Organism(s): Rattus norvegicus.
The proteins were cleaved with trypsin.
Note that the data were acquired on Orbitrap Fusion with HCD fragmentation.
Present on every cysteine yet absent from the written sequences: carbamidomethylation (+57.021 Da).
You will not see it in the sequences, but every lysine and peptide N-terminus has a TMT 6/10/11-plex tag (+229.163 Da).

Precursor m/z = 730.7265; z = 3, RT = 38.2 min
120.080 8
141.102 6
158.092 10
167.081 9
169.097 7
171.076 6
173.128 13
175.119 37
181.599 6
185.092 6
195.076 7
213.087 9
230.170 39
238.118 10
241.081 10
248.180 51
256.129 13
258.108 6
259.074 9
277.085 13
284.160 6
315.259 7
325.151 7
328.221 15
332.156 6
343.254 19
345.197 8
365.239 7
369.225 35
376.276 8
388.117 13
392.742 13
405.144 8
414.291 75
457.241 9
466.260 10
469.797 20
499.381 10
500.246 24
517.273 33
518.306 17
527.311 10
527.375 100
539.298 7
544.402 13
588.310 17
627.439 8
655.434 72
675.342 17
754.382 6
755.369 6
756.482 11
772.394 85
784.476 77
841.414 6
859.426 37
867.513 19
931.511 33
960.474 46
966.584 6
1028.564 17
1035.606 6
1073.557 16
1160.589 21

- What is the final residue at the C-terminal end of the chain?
  R, arginine.

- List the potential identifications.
  - LAIQEM(+15.99)VSLTSPSAPASSR - firm, 99%

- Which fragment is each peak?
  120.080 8 unknown
141.102 6 AP-CO internal
158.092 10 y1-NH3
167.081 9 SP-H2O internal
169.097 7 AP internal
171.076 6 unknown
173.128 13 unknown
175.119 37 y1
181.599 6 unknown
185.092 6 SP internal
195.076 7 unknown
213.087 9 unknown
230.170 39 intact tag
238.118 10 PSA-H2O internal
241.081 10 unknown
248.180 51 unknown
256.129 13 PSA internal
258.108 6 QE internal
259.074 9 EM(+15.99)-H2O internal
277.085 13 EM(+15.99) internal
284.160 6 unknown
315.259 7 a1
325.151 7 unknown
328.221 15 unknown
332.156 6 y3-NH3
343.254 19 b1
345.197 8 unknown
365.239 7 unknown
369.225 35 unknown
376.276 8 unknown
388.117 13 unknown
392.742 13 unknown
405.144 8 QEM(+15.99) internal
414.291 75 b2
457.241 9 unknown
466.260 10 unknown
469.797 20 unknown
499.381 10 a3
500.246 24 y5-NH3
517.273 33 y5
518.306 17 unknown
527.311 10 unknown
527.375 100 b3
539.298 7 unknown
544.402 13 unknown
588.310 17 y6
627.439 8 a4
655.434 72 b4
675.342 17 y7
754.382 6 y8-H2O
755.369 6 y8-NH3
756.482 11 a5
772.394 85 y8
784.476 77 b5
841.414 6 y9-H2O
859.426 37 y9
867.513 19 b6-CH4SO
931.511 33 b6
960.474 46 y10
966.584 6 b7-CH4SO
1028.564 17 unknown
1035.606 6 unknown
1073.557 16 y11
1160.589 21 y12

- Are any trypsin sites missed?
  There are none.